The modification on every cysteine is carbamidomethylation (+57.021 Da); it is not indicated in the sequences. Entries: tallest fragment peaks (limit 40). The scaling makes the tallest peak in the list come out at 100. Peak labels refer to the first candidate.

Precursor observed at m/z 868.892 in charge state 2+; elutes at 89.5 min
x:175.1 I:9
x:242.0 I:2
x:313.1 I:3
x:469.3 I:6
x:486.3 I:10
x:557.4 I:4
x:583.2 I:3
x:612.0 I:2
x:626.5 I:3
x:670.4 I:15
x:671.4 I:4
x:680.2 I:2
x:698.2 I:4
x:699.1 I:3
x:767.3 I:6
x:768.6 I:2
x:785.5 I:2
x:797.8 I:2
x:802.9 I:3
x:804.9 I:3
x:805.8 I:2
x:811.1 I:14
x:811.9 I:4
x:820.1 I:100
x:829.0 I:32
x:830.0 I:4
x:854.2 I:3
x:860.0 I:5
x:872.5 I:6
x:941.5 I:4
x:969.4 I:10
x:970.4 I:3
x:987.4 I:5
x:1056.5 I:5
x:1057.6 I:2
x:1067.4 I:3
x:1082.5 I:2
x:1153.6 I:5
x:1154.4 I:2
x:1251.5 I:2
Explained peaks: 175.1: y1 +R, 872.5: y7, 804.9: y13++, 698.2: b6, 941.5: y8-H3PO4, 680.2: b6-H2O, 767.3: b7-H3PO4, 557.4: a5, 670.4: a6, 820.1: precursor-H3PO4++, 860.0: precursor-H2O++
Putative peptide: QDEDPLS(ph)PRQTTNR
Estimated probability: 55%
Alternative assignments: QDEDPLSPRQTT(ph)NR (15%); QDEDPLSPRQT(ph)TNR (15%)
Localization is not certain.
Protein: Protein HBT1 (HBT1, Q07653); Location: 665-678; Observed mass: 1735.769 Da

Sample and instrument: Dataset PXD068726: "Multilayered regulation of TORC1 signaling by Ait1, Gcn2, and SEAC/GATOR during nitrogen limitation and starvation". Species: Saccharomyces cerevisiae. Digested with trypsin. Tandem mass spectra were obtained on Orbitrap Fusion Lumos. Fragments were measured at unit resolution, so match them within 0.5 m/z.